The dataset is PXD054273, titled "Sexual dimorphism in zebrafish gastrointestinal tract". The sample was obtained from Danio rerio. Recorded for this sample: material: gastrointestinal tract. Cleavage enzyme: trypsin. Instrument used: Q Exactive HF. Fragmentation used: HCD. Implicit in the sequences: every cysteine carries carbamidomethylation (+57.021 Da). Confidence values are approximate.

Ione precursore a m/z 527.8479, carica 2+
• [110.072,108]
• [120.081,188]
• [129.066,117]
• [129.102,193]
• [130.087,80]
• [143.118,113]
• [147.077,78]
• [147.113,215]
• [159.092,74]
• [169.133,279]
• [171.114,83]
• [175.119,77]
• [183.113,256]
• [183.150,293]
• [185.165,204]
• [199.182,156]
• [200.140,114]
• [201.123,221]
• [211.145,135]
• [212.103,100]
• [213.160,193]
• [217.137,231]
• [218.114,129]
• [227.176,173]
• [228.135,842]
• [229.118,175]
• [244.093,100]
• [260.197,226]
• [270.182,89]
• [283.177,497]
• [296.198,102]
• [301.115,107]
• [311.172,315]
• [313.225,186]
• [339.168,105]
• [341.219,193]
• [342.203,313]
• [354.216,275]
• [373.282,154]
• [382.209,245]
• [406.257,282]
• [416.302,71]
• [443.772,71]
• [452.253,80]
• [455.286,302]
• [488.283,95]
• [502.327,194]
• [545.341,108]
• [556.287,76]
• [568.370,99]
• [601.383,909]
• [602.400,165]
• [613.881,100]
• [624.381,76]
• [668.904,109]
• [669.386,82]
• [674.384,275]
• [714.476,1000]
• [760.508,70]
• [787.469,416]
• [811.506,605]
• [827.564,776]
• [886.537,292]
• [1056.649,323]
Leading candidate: AGVLLVEILK [high]
Calculated monoisotopic mass: 1053.6798 Da; Mass error: +1.4 ppm; Matched intensity: 35%; Backbone bonds with an ion: 7 of 9; Protein match: Eukaryotic translation initiation factor 4 gamma 1-like isoform X1 (eif4g1b, A0AC58HE06); Position in protein: 1464-1473; Species: Danio rerio; Precursor neutral mass: 1053.681 Da; Residues the ladder does not order: A1-G2, L5-V6
Explained peaks: {"714.476": "y6", "228.135": "b3", "827.564": "y7", "342.203": "int(LVE)", "455.286": "int(LLVE)", "260.197": "y2", "147.113": "y1", "502.327": "y4", "129.102": "y1-H2O", "341.219": "b4", "313.225": "a4", "373.282": "y3", "129.066": "b2", "200.140": "a3", "270.182": "int(GVL)", "130.087": "y1-NH3"}